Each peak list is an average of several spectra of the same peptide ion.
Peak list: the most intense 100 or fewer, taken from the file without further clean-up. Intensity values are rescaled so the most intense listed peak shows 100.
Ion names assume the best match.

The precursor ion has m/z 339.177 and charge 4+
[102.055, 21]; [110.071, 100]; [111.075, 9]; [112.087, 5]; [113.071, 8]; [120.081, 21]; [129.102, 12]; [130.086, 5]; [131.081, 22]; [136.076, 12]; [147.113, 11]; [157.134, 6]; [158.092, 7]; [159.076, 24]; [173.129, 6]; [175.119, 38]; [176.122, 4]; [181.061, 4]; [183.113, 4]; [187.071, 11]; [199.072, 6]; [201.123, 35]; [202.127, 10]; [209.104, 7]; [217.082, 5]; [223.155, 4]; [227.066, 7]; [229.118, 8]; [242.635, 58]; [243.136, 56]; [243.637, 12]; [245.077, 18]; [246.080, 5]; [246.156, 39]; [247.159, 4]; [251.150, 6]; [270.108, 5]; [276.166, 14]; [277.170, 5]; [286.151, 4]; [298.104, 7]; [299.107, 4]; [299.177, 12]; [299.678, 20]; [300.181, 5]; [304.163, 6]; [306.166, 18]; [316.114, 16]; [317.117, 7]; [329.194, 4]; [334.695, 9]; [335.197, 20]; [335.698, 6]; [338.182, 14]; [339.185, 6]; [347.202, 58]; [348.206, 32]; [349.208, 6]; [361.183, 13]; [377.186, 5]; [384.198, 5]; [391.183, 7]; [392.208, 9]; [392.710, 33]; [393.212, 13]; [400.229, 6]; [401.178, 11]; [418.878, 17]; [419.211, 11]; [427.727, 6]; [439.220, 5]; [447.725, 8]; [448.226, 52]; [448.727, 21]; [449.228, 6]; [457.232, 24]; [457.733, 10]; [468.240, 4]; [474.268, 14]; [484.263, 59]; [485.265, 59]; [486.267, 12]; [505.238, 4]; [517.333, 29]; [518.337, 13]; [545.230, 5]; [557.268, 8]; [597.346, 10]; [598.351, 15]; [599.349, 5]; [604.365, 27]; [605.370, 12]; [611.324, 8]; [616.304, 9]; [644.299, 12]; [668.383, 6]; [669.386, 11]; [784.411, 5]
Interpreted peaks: 175.119 is y1 +R, 246.156 is y2 +A, 361.183 is y3 +D, 474.268 is y4 +I, 611.324 is y5 +H, 306.166 is y5^2+, 427.727 is y8^2+ +GSV, 418.878 is y11^3+ +ERN[+0.9840], 229.118 is b2 +VE, 557.268 is b5 +RN[+0.9840]G, 644.299 is b6 +S, 158.092 is y1-17, 201.123 is a2, 616.304 is a6, 401.178 is int. ERN[+0.9840], 102.055 is Imm-E, 110.071 is Imm-H, 112.087 is Imm-R-17, 111.075 is Imm-H 13C, 176.122 is y1 13C, 202.127 is a2 13C, 247.159 is y2 13C, 419.211 is y11^3+ 13C
Plausible peptides:
#1 VERN[+0.9840]GSVHIDAR - 99%
Calculated monoisotopic mass: 1352.6797 Da | From protein: UDP-N-acetylglucosamine 1-carboxyvinyltransferase (murA, P0A749) | Location: 64-75 | Stretches of unproven order: R3-N4

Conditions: The origin of the sample is Escherichia coli. Fragmentation method: HCD.